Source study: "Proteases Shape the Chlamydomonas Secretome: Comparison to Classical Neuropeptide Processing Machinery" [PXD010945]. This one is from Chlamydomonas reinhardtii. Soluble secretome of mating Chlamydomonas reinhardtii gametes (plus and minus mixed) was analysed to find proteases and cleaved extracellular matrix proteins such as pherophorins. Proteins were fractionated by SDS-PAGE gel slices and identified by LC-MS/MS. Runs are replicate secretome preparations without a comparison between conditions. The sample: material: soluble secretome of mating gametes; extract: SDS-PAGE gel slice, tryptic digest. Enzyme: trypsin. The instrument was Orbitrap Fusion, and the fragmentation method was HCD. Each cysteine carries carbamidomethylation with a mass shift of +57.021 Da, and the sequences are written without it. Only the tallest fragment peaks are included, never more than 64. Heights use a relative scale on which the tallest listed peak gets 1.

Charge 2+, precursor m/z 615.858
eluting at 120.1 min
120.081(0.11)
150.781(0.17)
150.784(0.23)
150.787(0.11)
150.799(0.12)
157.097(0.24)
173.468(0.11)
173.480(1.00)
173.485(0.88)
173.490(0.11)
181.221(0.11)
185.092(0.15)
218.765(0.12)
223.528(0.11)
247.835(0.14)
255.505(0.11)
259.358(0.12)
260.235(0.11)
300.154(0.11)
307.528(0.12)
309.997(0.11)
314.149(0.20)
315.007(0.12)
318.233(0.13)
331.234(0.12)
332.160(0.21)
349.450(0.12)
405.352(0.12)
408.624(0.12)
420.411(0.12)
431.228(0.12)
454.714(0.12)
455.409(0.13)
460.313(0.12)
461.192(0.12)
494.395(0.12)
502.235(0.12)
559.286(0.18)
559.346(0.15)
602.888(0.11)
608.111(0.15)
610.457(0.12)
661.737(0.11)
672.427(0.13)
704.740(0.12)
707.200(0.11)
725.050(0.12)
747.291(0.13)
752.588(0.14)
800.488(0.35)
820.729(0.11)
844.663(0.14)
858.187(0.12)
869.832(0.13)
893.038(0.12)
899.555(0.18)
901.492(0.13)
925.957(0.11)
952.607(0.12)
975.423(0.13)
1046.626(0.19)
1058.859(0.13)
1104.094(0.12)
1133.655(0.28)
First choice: PSFVQILDALK [0.99]
Chemical formula: C58H95N13O16 | Species: Chlamydomonas reinhardtii | Observed mass: 1229.701 Da
Fragment matches:
| m/z | ion |
|---|---|
| 120.081 | imm F |
| 157.097 | a2 |
| 185.092 | b2 |
| 300.154 | int. LDA |
| 314.149 | b3-H2O |
| 331.234 | y3 |
| 332.160 | b3 |
| 431.228 | b4 |
| 559.286 | b5 |
| 559.346 | y5 |
| 672.427 | y6 |
| 800.488 | y7 |
| 899.555 | y8 |
| 1046.626 | y9 |
| 1133.655 | y10 |